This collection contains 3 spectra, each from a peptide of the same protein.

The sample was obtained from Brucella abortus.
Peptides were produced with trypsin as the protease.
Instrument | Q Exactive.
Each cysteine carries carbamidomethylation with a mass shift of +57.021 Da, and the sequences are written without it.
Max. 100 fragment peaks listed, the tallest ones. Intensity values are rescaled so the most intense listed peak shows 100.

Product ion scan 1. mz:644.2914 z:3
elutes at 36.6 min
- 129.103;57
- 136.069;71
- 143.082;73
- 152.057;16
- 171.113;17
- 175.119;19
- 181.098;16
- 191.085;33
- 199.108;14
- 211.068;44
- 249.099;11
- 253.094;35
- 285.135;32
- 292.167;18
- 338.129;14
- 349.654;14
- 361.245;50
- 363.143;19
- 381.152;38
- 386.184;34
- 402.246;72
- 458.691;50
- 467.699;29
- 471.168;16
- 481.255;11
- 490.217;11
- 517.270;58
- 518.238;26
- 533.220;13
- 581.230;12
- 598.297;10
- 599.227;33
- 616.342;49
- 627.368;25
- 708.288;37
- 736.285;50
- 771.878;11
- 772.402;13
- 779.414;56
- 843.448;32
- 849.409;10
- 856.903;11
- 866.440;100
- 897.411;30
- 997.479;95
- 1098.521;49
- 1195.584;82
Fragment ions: y1 at 175.119 | y3 at 402.246 | y4 at 517.270 | y5 at 616.342 | y6 at 779.414 | y7 at 866.440 | y8 at 997.479 | y9 at 1098.521 | y10 at 1195.584 | y10 2+ at 598.297 | y14 2+ at 856.903 | b4 at 471.168 | b5 at 599.227 | b6 at 736.285 | b8 2+ at 467.699 | b9 2+ at 533.220 | y7-NH3 at 849.409 | b3-H2O at 338.129 | b8-H2O 2+ at 458.691 | a2 at 191.085 | a6 at 708.288 | int PT-CO at 171.113 | int PT-H2O at 181.098 | int PT at 199.108 | int HD at 253.094 | int HDQ at 381.152
Possible peptides:
1. SMHDQHPTMSYVDLNR, 0.99

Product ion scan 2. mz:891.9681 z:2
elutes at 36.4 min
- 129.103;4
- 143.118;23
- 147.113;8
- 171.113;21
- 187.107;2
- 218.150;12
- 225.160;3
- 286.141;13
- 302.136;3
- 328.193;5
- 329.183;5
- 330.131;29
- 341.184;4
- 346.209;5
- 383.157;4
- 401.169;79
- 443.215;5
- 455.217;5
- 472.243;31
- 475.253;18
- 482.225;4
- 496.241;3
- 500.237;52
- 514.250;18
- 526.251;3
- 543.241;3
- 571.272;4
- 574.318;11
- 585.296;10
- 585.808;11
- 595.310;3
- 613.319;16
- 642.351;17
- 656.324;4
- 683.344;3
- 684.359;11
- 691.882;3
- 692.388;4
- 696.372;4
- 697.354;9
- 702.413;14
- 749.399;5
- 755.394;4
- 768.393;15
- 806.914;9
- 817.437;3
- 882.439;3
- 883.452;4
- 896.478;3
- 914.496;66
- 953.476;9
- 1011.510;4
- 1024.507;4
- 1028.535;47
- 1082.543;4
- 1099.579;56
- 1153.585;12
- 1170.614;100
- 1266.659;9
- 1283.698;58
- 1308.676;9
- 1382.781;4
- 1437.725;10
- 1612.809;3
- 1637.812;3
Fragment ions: y1 at 147.113 | y2 at 218.150 | y3 at 346.209 | y4 at 475.253 | y5 at 574.318 | y6 at 702.413 | y7 at 817.437 | y8 at 914.496 | y9 at 1028.535 | y10 at 1099.579 | y11 at 1170.614 | y11 2+ at 585.808 | y12 at 1283.698 | y12 2+ at 642.351 | y13 at 1382.781 | y13 2+ at 691.882 | y14 2+ at 749.399 | y15 at 1612.809 | y15 2+ at 806.914 | b2 at 171.113 | b3 at 286.141 | b4 at 401.169 | b5 at 500.237 | b6 at 613.319 | b7 at 684.359 | b8 at 755.394 | b13 at 1308.676 | b14 at 1437.725 | y1-H2O at 129.103 | y3-NH3 at 329.183 | y8-H2O at 896.478 | y9-NH3 at 1011.510 | y10-NH3 at 1082.543 | y11-NH3 at 1153.585 | y12-NH3 at 1266.659 | b4-H2O at 383.157 | b5-H2O at 482.225 | b6-H2O at 595.310 | a2 at 143.118 | a5 at 472.243 | parent-NH3 2+ at 883.452 | int VDD at 330.131 | int PDK at 341.184 | int DDVI at 443.215 | int PDKVEQ at 697.354 | y13 2+ isotope at 692.388
Possible peptides:
1. AVDDVIAANPDKVEQAK, 0.99

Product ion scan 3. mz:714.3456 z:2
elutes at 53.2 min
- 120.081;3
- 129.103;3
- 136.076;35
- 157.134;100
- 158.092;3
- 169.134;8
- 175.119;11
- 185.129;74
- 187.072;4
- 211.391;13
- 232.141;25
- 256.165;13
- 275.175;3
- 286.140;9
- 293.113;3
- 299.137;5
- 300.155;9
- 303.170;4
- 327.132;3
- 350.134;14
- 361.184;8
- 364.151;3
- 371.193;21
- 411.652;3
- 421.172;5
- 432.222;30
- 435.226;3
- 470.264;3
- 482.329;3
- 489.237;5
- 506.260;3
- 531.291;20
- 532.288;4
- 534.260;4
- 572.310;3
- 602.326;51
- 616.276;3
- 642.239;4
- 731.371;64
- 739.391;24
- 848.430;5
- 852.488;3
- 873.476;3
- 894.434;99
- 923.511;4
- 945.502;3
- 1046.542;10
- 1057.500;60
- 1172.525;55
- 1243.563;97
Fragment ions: y1 at 175.119 | y2 at 232.141 | y3 at 361.184 | y4 at 432.222 | y5 at 531.291 | y6 at 602.326 | y7 at 731.371 | y8 at 894.434 | y9 at 1057.500 | y10 at 1172.525 | y11 at 1243.563 | b2 at 185.129 | b3 at 256.165 | b4 at 371.193 | b5 at 534.260 | y1-NH3 at 158.092 | a2 at 157.134 | a5 at 506.260 | int AD at 187.072 | int YE at 293.113 | int IAD at 300.155 | int YY at 327.132 | int ADY at 350.134 | int YEA at 364.151 | immonium Y at 136.076
Possible peptides:
1. AIADYYEAVAEGR, 0.99

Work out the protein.
Aspartyl/glutamyl-tRNA(Asn/Gln) amidotransferase subunit B (gatB, Q57DK8).

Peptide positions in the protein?
SMHDQHPTMSYVDLNR (155-170), AIADYYEAVAEGR (348-360), AVDDVIAANPDKVEQAK (446-462).

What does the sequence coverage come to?
They cover 46 of 500 residues (9%).